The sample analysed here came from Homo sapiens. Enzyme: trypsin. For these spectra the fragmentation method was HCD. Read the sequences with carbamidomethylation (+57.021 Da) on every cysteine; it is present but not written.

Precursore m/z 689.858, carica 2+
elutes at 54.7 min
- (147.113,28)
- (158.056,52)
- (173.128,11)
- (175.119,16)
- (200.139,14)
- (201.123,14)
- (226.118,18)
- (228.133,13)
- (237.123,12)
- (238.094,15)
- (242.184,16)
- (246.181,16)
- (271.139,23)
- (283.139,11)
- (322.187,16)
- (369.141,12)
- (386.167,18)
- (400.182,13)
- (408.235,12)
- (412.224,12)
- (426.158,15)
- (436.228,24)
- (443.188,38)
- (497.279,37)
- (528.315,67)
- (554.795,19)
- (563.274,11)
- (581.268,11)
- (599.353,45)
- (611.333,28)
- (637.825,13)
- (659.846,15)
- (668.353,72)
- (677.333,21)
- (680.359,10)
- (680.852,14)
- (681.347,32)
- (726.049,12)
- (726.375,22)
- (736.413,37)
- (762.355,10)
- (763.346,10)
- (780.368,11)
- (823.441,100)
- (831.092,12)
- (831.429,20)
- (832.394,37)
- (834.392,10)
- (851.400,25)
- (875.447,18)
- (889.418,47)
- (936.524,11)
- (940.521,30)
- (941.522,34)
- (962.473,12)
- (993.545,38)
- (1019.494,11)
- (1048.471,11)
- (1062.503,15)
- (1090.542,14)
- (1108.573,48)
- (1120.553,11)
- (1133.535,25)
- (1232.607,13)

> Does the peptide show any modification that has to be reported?
Yes, carbamylation on the N-terminus.

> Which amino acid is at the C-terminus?
The residue is lysine (K).

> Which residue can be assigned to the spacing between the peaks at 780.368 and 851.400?
gap=71.032; residue=alanine (A); residue mass=71.037

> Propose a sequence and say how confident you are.
[Carbamyl]-NLDGISHAPNAVK
Match probability: 99%

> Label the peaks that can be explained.
147.113: y1
158.056: b1
173.128: int(IS-CO)
201.123: int(IS)
246.181: y2
271.139: b2
283.139: int(APN)
369.141: b3-NH3
386.167: b3
412.224: y8²⁺
426.158: b4-NH3
443.188: b4
497.279: y10²⁺
528.315: y5
554.795: y11²⁺
599.353: y6
611.333: y12²⁺
680.852: precursor-H2O²⁺
681.347: precursor-NH3²⁺
736.413: y7
762.355: b7-H2O
763.346: b7-NH3
780.368: b7
823.441: y8
851.400: b8
936.524: y9
993.545: y10
1062.503: b10
1108.573: y11
1133.535: b11
1232.607: b12

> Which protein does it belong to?
Gamma-glutamyl hydrolase (GGH, Q92820), residues 254 to 266.

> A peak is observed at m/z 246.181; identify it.
The peak at m/z 246.181 is assigned to y2, which represents the last 2 residues (VK), charge 1+.

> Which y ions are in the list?
y1, y2, y5, y6, y7, y8, y9, y10, y11 and y12.

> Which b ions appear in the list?
b1, b2, b3, b4, b7, b8, b10, b11 and b12.